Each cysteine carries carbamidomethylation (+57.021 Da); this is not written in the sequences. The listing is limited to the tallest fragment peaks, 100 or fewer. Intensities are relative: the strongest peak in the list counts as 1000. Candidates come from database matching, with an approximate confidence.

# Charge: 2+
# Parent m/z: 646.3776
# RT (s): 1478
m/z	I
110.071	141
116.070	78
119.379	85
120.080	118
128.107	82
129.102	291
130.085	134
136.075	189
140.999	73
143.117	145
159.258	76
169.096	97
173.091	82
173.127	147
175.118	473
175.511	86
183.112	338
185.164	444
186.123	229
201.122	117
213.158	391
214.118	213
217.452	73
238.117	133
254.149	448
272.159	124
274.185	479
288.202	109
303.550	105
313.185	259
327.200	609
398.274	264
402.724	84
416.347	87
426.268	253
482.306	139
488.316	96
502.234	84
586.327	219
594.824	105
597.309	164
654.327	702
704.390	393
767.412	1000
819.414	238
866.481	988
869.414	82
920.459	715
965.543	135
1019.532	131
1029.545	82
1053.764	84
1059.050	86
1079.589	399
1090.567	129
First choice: LVNVVLGAHN[+0.9840]VR (98%)
Modifications: deamidation on N10; Molecular formula: C57H98N18O16; Theoretical neutral mass: 1290.7408 Da; Mass error: -0.1 ppm; Matched intensity: 55%; Cleavages seen: 8 of 11; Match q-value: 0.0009; Organism: Homo sapiens
Fragment assignments:
175.118 y1
274.185 y2
597.309 y5
654.327 y6
767.412 y7
866.481 y8
965.543 y9
1079.589 y10
213.158 b2
327.200 b3
426.268 b4
185.164 a2
398.274 a4
186.123 internal VN-CO
214.118 internal VN
313.185 internal VNV
110.071 imm(H)

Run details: The sample derives from Homo sapiens. Experimental condition: material: ancient dental calculus. Peptides were generated by digestion with trypsin.